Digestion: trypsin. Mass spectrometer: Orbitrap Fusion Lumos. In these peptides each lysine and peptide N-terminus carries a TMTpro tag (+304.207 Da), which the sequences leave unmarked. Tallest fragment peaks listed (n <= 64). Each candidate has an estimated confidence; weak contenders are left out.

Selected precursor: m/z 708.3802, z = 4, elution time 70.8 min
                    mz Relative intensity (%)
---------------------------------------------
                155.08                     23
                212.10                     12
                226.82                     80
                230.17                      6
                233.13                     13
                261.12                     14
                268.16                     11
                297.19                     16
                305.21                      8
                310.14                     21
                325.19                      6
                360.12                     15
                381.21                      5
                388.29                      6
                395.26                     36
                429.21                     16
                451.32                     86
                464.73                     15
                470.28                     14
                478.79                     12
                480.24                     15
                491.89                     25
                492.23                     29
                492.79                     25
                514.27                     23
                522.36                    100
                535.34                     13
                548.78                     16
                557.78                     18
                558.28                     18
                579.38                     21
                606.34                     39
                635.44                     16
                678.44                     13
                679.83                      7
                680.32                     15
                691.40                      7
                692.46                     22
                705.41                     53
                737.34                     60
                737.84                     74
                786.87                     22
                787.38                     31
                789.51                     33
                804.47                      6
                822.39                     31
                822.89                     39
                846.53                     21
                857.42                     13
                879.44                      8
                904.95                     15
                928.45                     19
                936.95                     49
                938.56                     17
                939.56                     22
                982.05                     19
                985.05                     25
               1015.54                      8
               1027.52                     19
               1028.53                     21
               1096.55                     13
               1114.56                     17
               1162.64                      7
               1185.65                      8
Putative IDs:
  HYDHAVSPM(ox)DVALDIGPGLAK (0.99)
Modified residues: oxidation on M9
Chemical formula: C114[13C]14H202N28[15N]4O37S
Monoisotopic mass: 2829.4980 Da
Mass error: -2.2 ppm
Matched intensity: 62%
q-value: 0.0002
Residues whose order the peaks leave open: H1-H4, P8-M9, L13-I15
Annotated peaks: 155.08 (int. GP) | 212.10 (int. GPG) | 268.16 (int. IGP) | 305.21 (whole tag) | 325.19 (int. IGPG) | 360.12 (int. PM(ox)D) | 395.26 (y5++) | 429.21 (b4++) | 451.32 (y1) | 464.73 (b5++) | 491.89 (b10+++) | 492.23 (b10+++ isotope) | 514.27 (b6++) | 522.36 (y2) | 548.78 (b7-H2O++) | 557.78 (b7++) | 558.28 (b7++ isotope) | 635.44 (y3) | 679.83 (b9++) | 692.46 (y4) | 737.34 (b10++) | 737.84 (b10++ isotope) | 786.87 (b11++) | 787.38 (b11++ isotope) | 789.51 (y5) | 822.39 (b12++) | 822.89 (b12++ isotope) | 846.53 (y6) | 857.42 (b4) | 928.45 (b5) | 1027.52 (b6) | 1028.53 (b6 isotope) | 1096.55 (b7-H2O) | 1114.56 (b7)